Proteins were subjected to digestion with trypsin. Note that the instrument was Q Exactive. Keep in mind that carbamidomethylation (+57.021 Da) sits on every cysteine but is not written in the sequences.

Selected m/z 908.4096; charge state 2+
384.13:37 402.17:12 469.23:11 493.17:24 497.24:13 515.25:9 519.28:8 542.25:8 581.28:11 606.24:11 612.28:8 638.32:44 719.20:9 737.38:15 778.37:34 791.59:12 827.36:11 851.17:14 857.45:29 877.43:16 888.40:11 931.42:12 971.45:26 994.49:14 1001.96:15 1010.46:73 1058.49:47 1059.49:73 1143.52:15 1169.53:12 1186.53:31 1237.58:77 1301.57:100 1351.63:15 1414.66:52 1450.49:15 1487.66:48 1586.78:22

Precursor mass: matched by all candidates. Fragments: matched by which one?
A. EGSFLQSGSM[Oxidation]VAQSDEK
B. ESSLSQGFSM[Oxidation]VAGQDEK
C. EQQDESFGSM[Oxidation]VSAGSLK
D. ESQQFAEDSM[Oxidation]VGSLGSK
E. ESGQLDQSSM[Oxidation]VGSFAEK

ESGQLDQSSM[Oxidation]VGSFAEK, option E. Tally of matched b and y ions: 1 for A, 1 for B, 0 for C, 0 for D and 10 for E.

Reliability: 99%
Ions assigned: 402.17: b4 | 497.24: b5-H2O | 515.25: b5 | 581.28: y5 | 638.32: y6 | 737.38: y7 | 827.36: b8-H2O | 971.45: y9 | 994.49: y10-CH4SO | 1058.49: y10 | 1169.53: y11-NH3 | 1186.53: y11 | 1237.58: y12-CH4SO | 1301.57: y12 | 1414.66: y13